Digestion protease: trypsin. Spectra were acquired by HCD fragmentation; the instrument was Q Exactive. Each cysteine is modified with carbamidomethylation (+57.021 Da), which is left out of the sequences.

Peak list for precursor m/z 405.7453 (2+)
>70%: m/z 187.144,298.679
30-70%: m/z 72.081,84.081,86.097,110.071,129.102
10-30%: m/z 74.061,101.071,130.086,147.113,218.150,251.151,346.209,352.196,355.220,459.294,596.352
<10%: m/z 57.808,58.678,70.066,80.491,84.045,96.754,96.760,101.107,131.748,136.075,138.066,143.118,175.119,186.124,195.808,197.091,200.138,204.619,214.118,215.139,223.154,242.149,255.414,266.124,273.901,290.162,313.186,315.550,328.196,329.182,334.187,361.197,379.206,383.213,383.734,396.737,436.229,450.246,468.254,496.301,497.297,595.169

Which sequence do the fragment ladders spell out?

Charge 2+ and m/z 405.7453 put the neutral mass of the precursor at 809.476 Da.

y series, reading in from the C-terminus, initial value water plus a proton (19.018):
y1 147.113: +128.095 = K
y2 218.150: +71.037 = A
y3 346.209: +128.059 = Q
y4 459.294: +113.085 = L/I
y5 596.352: +137.058 = H
From the final y ion to the full peptide (MH+): 214.13 = a gap (could be L/I + T, in either order)

b ladder as read from the N-terminus, with a proton (1.007) as the base:
b2 215.139: +214.132 = a gap (could be L/I + T, in either order)
b3 352.196: +137.057 = H

Partial sequence: [214.132]HLQAK. Mass does not tell L from I, so L stands for either.

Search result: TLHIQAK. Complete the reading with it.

- TL: calculated 214.132, observed 214.132
Whole peptide: calculated 809.476 Da, measured 809.476.

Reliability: firm
Ion assignments: 187.144 a2, 298.679 y5^2+, 110.071 Imm-H, 129.102 y1-18, 84.081 Imm-K-17, 86.097 Imm-L/I, 459.294 y4, 147.113 y1, 130.086 y1-17, 346.209 y3, 596.352 y5, 74.061 a1, 352.196 b3, 251.151 internal LH, 101.071 Imm-Q, 218.150 y2, 355.220 y6^2+, 215.139 b2, 223.154 internal LH-28, 328.196 y3-18, 329.182 y3-17, 84.045 Imm-Q-17, 242.149 internal IQ, 379.206 internal HIQ, 200.138 y2-18, 334.187 b3-18, 450.246 internal HIQA, 101.107 Imm-K, 313.186 internal IQA, 290.162 y5-17^2+, 396.737 precursor-18^2+